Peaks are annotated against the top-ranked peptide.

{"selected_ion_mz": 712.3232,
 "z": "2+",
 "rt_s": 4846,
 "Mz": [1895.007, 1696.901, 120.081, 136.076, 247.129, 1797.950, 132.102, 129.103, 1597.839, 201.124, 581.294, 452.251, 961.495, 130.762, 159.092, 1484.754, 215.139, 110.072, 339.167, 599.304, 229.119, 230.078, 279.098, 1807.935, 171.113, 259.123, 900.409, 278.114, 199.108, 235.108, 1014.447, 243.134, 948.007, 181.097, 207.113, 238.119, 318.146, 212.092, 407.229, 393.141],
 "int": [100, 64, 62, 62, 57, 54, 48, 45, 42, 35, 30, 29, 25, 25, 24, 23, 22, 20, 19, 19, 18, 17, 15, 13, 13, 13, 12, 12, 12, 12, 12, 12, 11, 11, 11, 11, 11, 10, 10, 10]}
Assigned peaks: {"132.102": "y1 +L", "247.129": "y2 +D", "599.304": "b6", "900.409": "b8 +WD", "1014.447": "b9 +N", "229.119": "y2-H2O", "238.119": "b3-H2O", "339.167": "b4-H2O", "452.251": "b5-H2O", "581.294": "b6-H2O", "393.141": "int. DNY", "136.076": "imm. Y", "159.092": "imm. W"}
Proposed sequence: TGPTLEWDNYDL
Confidence: very likely
Chemical formula: C64H90N14O23
Theoretical neutral mass: 1422.6303 Da
Bond coverage: 5 of 11
Probably co-isolated: LEPTVIDEVRTGTYRQLF/3 at m/z 713.05, with b2 243.134, y3 407.229, y12 1484.754, y13 1597.839, y14 1696.901, y15 1797.950, y16 1895.007

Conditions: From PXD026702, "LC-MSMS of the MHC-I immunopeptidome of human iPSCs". Origin (species): Homo sapiens. Recorded for this sample: strain: Fibro-iPSC; material: cells; treatment: untreated; extract: MHC class I immunoprecipitation (W6/32). No protease digestion was performed before the peptides were measured. The instrument in this experiment was Q Exactive HF.